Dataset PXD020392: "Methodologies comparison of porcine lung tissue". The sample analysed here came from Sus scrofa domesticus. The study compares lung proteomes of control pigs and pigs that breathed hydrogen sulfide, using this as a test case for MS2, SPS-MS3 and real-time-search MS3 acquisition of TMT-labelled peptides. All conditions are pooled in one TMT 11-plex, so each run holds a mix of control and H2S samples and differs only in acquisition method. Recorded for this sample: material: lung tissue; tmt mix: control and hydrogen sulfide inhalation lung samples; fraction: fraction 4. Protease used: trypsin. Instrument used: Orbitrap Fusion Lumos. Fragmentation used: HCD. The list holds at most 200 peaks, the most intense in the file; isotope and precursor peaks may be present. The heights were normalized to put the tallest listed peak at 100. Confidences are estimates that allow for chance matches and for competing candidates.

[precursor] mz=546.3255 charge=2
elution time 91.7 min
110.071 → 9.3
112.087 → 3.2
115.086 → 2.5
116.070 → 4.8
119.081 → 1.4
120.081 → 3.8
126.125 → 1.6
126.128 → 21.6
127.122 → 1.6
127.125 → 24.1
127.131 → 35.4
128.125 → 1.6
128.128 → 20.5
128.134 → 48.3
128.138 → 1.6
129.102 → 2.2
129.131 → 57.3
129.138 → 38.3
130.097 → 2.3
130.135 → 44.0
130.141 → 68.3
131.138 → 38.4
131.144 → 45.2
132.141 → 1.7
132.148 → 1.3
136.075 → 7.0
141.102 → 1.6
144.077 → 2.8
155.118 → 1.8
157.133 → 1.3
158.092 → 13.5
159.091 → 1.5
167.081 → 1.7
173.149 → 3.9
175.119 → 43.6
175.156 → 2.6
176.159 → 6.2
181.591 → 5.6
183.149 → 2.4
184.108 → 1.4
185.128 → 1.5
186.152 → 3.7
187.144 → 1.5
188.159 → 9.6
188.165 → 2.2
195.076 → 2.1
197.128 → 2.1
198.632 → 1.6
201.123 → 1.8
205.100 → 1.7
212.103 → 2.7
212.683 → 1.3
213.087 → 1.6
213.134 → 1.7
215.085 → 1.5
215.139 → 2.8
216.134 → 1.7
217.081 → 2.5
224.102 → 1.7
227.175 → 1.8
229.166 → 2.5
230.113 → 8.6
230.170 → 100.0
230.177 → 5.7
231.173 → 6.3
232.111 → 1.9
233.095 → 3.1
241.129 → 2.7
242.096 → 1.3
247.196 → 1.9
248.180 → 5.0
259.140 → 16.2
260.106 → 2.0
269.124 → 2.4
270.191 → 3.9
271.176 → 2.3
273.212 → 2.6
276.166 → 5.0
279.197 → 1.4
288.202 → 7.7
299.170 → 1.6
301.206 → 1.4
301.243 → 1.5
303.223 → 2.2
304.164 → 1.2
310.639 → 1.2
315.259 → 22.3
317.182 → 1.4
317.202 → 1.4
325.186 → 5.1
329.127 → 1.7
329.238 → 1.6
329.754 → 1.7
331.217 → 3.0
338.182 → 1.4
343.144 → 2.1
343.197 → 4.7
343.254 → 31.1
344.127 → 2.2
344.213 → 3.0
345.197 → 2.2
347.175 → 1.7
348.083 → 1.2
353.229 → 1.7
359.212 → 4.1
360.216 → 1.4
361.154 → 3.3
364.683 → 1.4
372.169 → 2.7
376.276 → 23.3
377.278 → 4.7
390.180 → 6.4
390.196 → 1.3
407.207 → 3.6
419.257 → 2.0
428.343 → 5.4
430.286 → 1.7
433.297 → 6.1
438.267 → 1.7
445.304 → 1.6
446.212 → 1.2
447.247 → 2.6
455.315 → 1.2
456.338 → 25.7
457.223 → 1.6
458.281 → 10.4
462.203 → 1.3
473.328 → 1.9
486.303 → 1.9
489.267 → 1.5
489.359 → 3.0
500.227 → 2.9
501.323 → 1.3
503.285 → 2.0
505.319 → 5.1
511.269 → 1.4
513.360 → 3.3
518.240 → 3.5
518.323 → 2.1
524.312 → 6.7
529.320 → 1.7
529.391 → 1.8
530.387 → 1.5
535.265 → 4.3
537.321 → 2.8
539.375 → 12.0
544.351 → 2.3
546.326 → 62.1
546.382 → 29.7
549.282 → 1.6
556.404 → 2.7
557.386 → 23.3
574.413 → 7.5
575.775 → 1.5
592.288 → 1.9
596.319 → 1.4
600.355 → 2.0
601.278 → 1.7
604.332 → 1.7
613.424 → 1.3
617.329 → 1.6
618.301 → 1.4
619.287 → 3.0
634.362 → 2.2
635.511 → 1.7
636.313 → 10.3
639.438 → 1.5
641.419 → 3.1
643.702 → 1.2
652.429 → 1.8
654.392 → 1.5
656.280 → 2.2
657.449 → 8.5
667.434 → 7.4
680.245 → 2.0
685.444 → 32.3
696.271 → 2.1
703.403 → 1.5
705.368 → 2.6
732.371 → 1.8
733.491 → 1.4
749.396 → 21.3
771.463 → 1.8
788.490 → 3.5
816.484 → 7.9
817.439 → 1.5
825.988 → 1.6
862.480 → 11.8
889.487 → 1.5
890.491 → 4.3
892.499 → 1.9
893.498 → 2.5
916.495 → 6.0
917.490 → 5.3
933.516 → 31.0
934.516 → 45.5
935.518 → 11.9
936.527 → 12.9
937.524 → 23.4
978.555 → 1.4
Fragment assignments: {"112.087": "R-NH3 immonium", "126.125": "tag reporter", "126.128": "tag reporter", "127.122": "tag reporter", "127.125": "tag reporter", "127.131": "tag reporter", "128.125": "tag reporter", "128.128": "tag reporter", "128.134": "tag reporter", "128.138": "tag reporter", "129.131": "tag reporter", "129.138": "tag reporter", "130.135": "tag reporter", "130.141": "tag reporter", "131.138": "tag reporter", "131.144": "tag reporter", "132.141": "tag reporter isotope", "132.148": "tag reporter isotope", "158.092": "y1-NH3", "175.119": "y1", "230.170": "intact tag", "231.173": "intact tag isotope", "259.140": "y2-NH3", "276.166": "y2", "315.259": "a1", "325.186": "internal-LTQ-H2O", "343.144": "internal-TQM-H2O", "343.197": "internal-LTQ", "343.254": "b1", "361.154": "internal-TQM", "390.180": "y3-NH3", "407.207": "y3", "428.343": "a2", "456.338": "b2", "462.203": "internal-TQMT", "518.240": "y4-NH3", "529.391": "a3", "535.265": "y4", "537.321": "prec-H2O++", "539.375": "b3-H2O", "546.326": "prec++", "557.386": "b3", "618.301": "y5-H2O", "619.287": "y5-NH3", "636.313": "y5", "657.449": "a4", "667.434": "b4-H2O", "685.444": "b4", "732.371": "y6-NH3", "749.396": "y6", "788.490": "a5", "816.484": "b5"}
Peptide: [+229.1629]-LLTQMTR, almost certain, 99%
Modifications: a TMT 6/10/11-plex tag on the N-terminus; Chemical formula: C44[13C]4H87N12[15N]O13S; Theoretical neutral mass: 1090.6372 Da; Precursor mass error: -0.6 ppm; Bond coverage: 6 of 6; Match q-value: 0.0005